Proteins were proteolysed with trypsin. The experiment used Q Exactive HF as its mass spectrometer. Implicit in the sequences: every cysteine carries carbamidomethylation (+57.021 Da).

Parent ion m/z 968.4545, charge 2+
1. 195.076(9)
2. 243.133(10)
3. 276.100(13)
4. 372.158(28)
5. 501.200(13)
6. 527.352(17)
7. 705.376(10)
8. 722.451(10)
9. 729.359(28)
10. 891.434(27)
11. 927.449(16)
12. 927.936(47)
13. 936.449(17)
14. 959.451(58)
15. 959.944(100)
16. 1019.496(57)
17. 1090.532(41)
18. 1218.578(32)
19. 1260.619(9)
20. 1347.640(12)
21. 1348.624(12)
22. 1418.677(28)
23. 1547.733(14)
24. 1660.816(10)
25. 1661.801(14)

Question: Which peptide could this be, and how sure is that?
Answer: QM(ox)LEAEQAGAGESDEVKK
Est. probability: 99%

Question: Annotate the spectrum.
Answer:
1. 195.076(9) [none]
2. 243.133(10) [internal LE]
3. 276.100(13) [b2]
4. 372.158(28) [b3-17]
5. 501.200(13) [b4-17]
6. 527.352(17) [none]
7. 705.376(10) [y6]
8. 722.451(10) [none]
9. 729.359(28) [none]
10. 891.434(27) [y8]
11. 927.449(16) [none]
12. 927.936(47) [none]
13. 936.449(17) [prec-64^2+]
14. 959.451(58) [prec-18^2+]
15. 959.944(100) [prec-17^2+]
16. 1019.496(57) [y10]
17. 1090.532(41) [y11]
18. 1218.578(32) [y12]
19. 1260.619(9) [none]
20. 1347.640(12) [y13]
21. 1348.624(12) [none]
22. 1418.677(28) [y14]
23. 1547.733(14) [y15]
24. 1660.816(10) [y16]
25. 1661.801(14) [none]

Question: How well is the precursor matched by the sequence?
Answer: Compared with the calculated m/z (968.4518), the error amounts to +2.7 ppm.